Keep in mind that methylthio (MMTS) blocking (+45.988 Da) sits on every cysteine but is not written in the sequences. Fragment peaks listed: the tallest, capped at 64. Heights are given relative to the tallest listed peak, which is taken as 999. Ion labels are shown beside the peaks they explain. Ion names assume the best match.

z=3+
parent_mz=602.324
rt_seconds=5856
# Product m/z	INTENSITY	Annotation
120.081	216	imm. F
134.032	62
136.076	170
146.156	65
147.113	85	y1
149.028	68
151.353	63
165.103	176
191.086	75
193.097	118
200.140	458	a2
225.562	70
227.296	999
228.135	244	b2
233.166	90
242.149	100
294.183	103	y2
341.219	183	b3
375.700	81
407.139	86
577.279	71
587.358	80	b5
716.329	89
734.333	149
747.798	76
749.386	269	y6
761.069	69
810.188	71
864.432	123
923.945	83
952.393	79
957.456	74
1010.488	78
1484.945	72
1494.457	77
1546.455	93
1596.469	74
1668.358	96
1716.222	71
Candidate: NLIVFNLQNPQTEFK
Reliability: fairly high
PTMs: none; Chemical formula: C83H129N21O24; Theoretical neutral mass: 1803.9519 Da; Bonds covered: 6 of 14; Species: Arabidopsis thaliana; Neutral mass: 1803.950 Da; Order not shown by the fragments: N1-L2, V4-F5, N6-N9, P10-E13

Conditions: Sample source (organism): Arabidopsis thaliana. Enzyme: trypsin. Instrument: Orbitrap Exploris 480, HCD.